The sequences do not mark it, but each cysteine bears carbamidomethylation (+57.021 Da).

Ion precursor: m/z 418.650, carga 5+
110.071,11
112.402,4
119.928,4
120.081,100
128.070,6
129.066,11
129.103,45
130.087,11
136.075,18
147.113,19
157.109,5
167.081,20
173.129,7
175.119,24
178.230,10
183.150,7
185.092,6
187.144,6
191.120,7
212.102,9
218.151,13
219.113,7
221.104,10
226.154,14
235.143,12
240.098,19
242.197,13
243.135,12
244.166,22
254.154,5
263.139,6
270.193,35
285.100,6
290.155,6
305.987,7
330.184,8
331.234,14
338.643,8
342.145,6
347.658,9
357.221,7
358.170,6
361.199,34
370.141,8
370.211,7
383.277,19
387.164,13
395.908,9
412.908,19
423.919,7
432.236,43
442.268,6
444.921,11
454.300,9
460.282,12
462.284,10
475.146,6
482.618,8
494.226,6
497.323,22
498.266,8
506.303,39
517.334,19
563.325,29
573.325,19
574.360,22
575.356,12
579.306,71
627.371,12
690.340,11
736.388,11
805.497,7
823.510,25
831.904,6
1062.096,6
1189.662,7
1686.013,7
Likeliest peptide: RILNFLM[Oxidation]HPKPSGKPLPK - near certain
PTMs: oxidation on M7; Chemical formula: C97H161N27O22S; Intensity explained: 35%; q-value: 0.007; Source protein: Protein DEK (Dek, Q7TNV0); Taxon: Mus musculus; Stretches of unproven order: R1-I2, H8-K10, P11-K14, P15-L16
Peak annotations: 110.071: immonium H | 120.081: immonium F | 129.103: y1-H2O | 130.087: y1-NH3 | 147.113: y1 | 226.154: y2-H2O | 242.197: a2 | 244.166: y2 | 270.193: b2 | 370.211: int(KPSG) | 383.277: b3 | 395.908: y11³⁺ | 444.921: y12³⁺ | 454.300: y4 | 482.618: y13³⁺ | 497.323: b4 | 627.371: b5-NH3 | 805.497: y8-H2O | 823.510: y8

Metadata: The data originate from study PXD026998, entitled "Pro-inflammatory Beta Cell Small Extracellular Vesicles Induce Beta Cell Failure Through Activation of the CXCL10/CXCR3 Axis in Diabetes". organism=Mus musculus. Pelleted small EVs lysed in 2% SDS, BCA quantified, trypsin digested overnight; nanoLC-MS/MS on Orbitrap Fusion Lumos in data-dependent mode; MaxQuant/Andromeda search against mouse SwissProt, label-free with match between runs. Recorded for this sample: strain: MIN6; material: small extracellular vesicles from beta cells; treatment: pro-inflammatory cytokines. Protease: trypsin. The fragmentation method was HCD, and the measurements were made on Orbitrap Fusion Lumos.